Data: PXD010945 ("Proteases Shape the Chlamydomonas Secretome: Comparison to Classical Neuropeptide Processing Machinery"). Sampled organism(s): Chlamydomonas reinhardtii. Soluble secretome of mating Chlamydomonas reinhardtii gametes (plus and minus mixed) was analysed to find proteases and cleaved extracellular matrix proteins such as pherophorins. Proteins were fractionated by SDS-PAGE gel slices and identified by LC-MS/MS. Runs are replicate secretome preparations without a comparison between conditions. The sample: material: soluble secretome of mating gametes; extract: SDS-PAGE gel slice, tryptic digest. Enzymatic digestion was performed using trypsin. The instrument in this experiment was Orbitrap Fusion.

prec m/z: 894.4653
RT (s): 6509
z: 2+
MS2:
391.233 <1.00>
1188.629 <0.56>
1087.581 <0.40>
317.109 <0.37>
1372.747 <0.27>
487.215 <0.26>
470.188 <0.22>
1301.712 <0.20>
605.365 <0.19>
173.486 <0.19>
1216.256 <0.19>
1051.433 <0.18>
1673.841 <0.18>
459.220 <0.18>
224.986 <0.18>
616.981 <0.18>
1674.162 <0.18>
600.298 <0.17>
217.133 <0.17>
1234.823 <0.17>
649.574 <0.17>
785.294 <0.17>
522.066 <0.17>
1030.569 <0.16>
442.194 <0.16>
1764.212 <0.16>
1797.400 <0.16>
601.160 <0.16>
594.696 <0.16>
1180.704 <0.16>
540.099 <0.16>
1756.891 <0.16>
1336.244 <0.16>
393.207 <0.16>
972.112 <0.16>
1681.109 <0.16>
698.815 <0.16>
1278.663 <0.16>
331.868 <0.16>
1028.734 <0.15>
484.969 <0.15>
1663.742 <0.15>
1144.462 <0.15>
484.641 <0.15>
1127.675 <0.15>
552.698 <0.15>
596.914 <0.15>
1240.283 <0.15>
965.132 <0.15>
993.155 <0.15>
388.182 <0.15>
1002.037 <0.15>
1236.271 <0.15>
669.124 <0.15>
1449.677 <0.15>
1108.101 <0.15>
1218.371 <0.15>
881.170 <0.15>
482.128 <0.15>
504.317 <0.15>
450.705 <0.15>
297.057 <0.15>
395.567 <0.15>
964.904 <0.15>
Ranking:
  SDNVALTGYYVTIPFK - 99%
PTMs: none | Formula: C84H126N18O25 | Calculated monoisotopic mass: 1786.9142 Da | Error: +1.1 ppm | Backbone bonds with an ion: 9 of 15 | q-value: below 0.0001 | Protein match: Uncharacterized protein (CHLRE_07g321400v5, A0A2K3DJ22) | Residues: 1605-1620 | Protein's organism: Chlamydomonas reinhardtii | Observed mass: 1786.916 Da | Residues the ladder does not order: S1-N3, Y9-V11, P14-K16
Ions assigned: [(317.109, "b3"), (391.233, "y3"), (459.220, "a5"), (470.188, "b5-17"), (487.215, "b5"), (504.317, "y4"), (600.298, "b6"), (605.365, "y5"), (1030.569, "y8"), (1087.581, "y9"), (1188.629, "y10"), (1301.712, "y11"), (1372.747, "y12")]